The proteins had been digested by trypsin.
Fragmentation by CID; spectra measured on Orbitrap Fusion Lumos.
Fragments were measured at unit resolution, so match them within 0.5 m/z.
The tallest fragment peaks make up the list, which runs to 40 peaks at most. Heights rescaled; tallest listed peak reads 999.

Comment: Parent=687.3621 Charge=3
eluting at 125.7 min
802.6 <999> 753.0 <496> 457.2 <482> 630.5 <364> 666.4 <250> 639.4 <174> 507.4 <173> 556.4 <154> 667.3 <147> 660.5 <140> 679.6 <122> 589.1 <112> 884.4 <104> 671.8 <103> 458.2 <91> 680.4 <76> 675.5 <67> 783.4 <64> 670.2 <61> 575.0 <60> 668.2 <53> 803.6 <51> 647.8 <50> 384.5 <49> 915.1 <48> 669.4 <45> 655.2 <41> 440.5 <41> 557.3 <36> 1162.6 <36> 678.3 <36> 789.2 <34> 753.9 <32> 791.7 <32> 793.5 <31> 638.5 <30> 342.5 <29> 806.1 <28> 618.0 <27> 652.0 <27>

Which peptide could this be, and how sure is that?
1) [+229.1629]-AHM[+15.9949]VTLDYTVQVPGAGR [0.99]

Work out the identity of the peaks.
457.2: y5 | 556.4: y6 | 783.4: y8 | 884.4: y9 | 1162.6: y11 | 638.5: y12²⁺ | 507.4: b7²⁺ | 589.1: b8²⁺ | 639.4: b9²⁺ | 753.0: b11²⁺ | 802.6: b12²⁺ | 915.1: b15²⁺ | 630.5: b9-H2O²⁺ | 793.5: b12-H2O²⁺ | 666.4: b4-H2O or y7-H2O | 679.6: b10-H2O²⁺ or y13-H2O²⁺ | 458.2: y5 isotope

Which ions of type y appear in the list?
y5, y6, y8, y9, y11 and y12.

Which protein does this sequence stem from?
Glycine N-methyltransferase (Gnmt, P13255), residues 214 to 230.

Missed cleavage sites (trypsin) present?
The peptide contains none.

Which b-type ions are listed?
b7, b8, b9, b11, b12 and b15.